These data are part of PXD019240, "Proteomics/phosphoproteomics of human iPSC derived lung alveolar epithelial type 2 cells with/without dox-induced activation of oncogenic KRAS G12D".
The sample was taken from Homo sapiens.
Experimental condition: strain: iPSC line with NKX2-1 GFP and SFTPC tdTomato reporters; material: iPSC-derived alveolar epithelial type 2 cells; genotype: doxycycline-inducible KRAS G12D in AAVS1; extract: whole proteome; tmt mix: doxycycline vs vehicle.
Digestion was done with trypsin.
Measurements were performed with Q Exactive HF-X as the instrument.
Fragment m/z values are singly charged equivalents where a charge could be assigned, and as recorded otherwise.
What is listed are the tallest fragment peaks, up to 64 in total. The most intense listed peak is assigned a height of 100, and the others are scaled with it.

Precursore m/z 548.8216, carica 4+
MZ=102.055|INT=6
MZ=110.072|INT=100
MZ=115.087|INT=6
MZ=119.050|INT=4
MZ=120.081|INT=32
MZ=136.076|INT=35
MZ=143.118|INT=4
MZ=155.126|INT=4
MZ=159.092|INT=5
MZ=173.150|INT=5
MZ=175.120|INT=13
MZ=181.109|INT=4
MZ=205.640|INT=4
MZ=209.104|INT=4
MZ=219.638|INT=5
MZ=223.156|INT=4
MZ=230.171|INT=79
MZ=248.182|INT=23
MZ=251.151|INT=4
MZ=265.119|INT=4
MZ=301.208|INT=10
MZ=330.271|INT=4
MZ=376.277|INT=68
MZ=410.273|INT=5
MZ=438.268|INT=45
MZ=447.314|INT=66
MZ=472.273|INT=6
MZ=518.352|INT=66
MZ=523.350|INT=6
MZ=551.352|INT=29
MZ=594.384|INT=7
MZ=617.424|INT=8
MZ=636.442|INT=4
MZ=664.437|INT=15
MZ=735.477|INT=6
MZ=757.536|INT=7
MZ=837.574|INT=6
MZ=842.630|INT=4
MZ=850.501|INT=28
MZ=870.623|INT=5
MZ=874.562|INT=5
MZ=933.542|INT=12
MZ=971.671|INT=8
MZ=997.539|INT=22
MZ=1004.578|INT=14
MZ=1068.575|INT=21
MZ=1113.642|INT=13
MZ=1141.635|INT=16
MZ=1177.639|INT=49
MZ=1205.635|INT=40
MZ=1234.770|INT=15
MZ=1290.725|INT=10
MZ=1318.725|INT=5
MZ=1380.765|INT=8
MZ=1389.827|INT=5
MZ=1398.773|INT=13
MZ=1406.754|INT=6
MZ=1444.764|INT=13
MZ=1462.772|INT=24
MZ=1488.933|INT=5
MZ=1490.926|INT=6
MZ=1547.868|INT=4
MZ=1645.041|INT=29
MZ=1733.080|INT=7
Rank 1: (tmt)-AHLLADM(ox)AHISGLVAAK(tmt)
Match probability: 0.99
PTMs: a TMT 6/10/11-plex tag on the N-terminus, oxidation on M7 and a TMT 6/10/11-plex tag on K17 | Formula: C92[13C]8H168N24[15N]2O26S | Calculated mass: 2191.2553 Da | Matched intensity: 73% | Bond coverage: 15 of 16 | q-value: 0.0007 | Species: Homo sapiens | Neutral mass: 2191.257 Da | Residues whose order the peaks leave open: S11-G12
Peak assignments:
110.072 imm H
230.171 intact tag
376.277 y1
447.314 y2
518.352 y3
1177.639 a9
438.268 b2
1205.635 b9
551.352 b3
850.501 b6
1462.772 b12
997.539 b7
1068.575 b8
1141.635 b9-CH4SO
664.437 b4
1004.578 b8-CH4SO
1398.773 b12-CH4SO
1444.764 b12-H2O
933.542 b7-CH4SO
301.208 b1
1290.725 a10
617.424 y4
735.477 b5
1318.725 b10
219.638 b2 2+
410.273 a2
874.562 y7
181.109 int AH-CO
251.151 int HL
636.442 a4
209.104 int AH
223.156 int HL-CO